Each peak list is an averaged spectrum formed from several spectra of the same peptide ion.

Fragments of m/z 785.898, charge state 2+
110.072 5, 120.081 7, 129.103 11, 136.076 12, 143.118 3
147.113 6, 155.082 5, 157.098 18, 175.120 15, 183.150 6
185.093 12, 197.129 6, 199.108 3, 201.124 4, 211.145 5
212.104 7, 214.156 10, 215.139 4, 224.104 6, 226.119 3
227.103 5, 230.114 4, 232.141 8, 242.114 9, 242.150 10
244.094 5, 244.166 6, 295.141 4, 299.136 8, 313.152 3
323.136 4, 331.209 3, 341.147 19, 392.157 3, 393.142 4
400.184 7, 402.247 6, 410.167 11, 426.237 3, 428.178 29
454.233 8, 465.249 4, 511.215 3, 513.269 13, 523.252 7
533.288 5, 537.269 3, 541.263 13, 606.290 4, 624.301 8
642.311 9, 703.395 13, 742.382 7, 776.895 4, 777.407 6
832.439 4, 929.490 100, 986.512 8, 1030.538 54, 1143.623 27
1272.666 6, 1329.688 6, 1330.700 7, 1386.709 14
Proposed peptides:
  SPGGEITPEGLMAVGR [near certain]
Mods: none; Chemical formula: C66H111N19O23S; Share of listed intensity explained: 80%; Bonds covered: 14 of 15; Protein's organism: Escherichia coli; Stretches of unproven order: G10-L11
Fragment ions:
m/z 155.082: int. PG
m/z 157.098: a2+
m/z 175.120: y1+
m/z 185.093: b2+
m/z 197.129: int. IT-H2O
m/z 199.108: int. TP
m/z 212.104: int. PGG
m/z 215.139: int. IT
m/z 224.104: b3-H2O+
m/z 227.103: int. PE
m/z 232.141: y2+
m/z 242.114: b3+
m/z 244.094: int. GGE
m/z 299.136: b4+
m/z 331.209: y3+
m/z 341.147: int. PGGE
m/z 400.184: a5+
m/z 402.247: y4+
m/z 410.167: b5-H2O+
m/z 428.178: b5+
m/z 454.233: int. PGGEI
m/z 465.249: y9++
m/z 513.269: a6+
m/z 523.252: b6-H2O+
m/z 533.288: y5+
m/z 541.263: b6+
m/z 624.301: b7-H2O+
m/z 642.311: b7+
m/z 703.395: y7+
m/z 742.382: y15++
m/z 776.895: p-H2O++
m/z 777.407: p-H2O++ 13C
m/z 832.439: y8+
m/z 929.490: y9+
m/z 1030.538: y10+
m/z 1143.623: y11+
m/z 1272.666: y12+
m/z 1329.688: y13+
m/z 1330.700: y13+ 13C
m/z 1386.709: y14+

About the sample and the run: The sample under study is from Escherichia coli. How were the ions fragmented? By HCD.